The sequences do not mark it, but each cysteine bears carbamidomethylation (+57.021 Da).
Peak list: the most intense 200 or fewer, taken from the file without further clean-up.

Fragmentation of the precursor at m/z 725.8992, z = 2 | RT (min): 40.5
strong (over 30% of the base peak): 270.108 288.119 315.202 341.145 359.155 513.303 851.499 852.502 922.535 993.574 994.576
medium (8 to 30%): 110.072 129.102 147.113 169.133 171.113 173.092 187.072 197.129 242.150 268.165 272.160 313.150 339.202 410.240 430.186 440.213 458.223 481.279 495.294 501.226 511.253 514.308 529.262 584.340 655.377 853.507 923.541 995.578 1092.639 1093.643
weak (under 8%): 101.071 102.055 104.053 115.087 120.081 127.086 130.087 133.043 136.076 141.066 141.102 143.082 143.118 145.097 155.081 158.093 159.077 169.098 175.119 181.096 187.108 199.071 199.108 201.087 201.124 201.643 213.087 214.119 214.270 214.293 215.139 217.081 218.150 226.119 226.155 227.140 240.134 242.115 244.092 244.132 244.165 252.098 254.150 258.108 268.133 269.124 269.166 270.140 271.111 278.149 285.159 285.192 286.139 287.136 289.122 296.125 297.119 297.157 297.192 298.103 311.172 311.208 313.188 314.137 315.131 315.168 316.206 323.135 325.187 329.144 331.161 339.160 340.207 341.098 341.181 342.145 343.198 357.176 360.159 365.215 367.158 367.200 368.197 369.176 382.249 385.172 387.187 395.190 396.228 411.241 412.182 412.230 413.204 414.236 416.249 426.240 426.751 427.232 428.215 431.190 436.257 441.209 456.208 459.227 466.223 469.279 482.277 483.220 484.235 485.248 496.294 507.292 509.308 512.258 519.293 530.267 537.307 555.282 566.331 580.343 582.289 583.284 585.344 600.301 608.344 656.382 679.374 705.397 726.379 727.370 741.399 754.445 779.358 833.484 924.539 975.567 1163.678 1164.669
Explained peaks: AA-CO internal (115.087) | y1-H2O (129.102) | y1-NH3 (130.087) | AP-CO internal (141.102) | AA internal (143.082) | AV-CO internal (143.118) | TA-CO internal (145.097) | y1 (147.113) | TA-H2O internal (155.081) | a2 (159.077) | AP internal (169.098) | PV-CO internal (169.133) | AV internal (171.113) | TA internal (173.092) | PT-H2O internal (181.096) | b2 (187.072) | PV internal (197.129) | DT-H2O internal (199.071) | PT internal (199.108) | y2-NH3 (201.124) | DT internal (217.081) | y2 (218.150) | AAP internal (240.134) | AVA internal (242.150) | TAV-H2O internal (254.150) | APV internal (268.165) | APV internal M+1 (269.166) | b3-H2O (270.108) | b3-H2O M+1 (271.111) | TAV internal (272.160) | b3 (288.119) | b3 M+1 (289.122) | y3-H2O (297.192) | AVAA internal (313.188) | y3 (315.202) | y3 M+1 (316.206) | a4 (331.161) | VAAP internal (339.202) | VAAP internal M+1 (340.207) | b4-H2O (341.145) | AAPT internal (341.181) | b4-H2O M+1 (342.145) | TAVA internal (343.198) | b4 (359.155) | b4 M+1 (360.159) | APTP internal (367.200) | DTAV internal (387.187) | y4 (416.249) | PVAAP internal (436.257) | b5-H2O (440.213) | b5 (458.223) | b5 M+1 (459.227) | y5-H2O (495.294) | y5-H2O M+1 (496.294) | b6-H2O (511.253) | b6-H2O M+1 (512.258) | y5 (513.303) | y5 M+1 (514.308) | b6 (529.262) | b6 M+1 (530.267) | PVAAPT internal (537.307) | y6-H2O (566.331) | b7-H2O (582.289) | y6 (584.340) | y6 M+1 (585.344) | b7 (600.301) | y7 (655.377) | y7 M+1 (656.382) | y8 (754.445) | y9-H2O (833.484) | y9 (851.499) | y9 M+1 (852.502) | y9 M+2 (853.507) | y10 (922.535) | y10 M+1 (923.541) | y10 M+2 (924.539) | y11-H2O (975.567) | y11 (993.574) | y11 M+1 (994.576) | y11 M+2 (995.578) | y12 (1092.639) | y12 M+1 (1093.643) | y13 (1163.678)
Assignment: ADTAVAAPVAAPTPAK
Estimated confidence: 0.99
Modifications: none
Formula: C64H107N17O21
Explained intensity: 78%
Cleavages seen: 14 of 15
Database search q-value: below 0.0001
Observed mass: 1449.784 Da
Residues whose order the peaks leave open: A1-D2

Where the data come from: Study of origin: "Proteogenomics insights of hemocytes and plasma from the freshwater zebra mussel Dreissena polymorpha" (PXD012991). The sample is from Dreissena polymorpha. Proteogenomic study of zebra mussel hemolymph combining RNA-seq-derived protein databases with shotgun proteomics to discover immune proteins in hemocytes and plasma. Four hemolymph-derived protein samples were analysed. The protein sample was treated with trypsin for digestion. Instrument for these spectra: Q Exactive.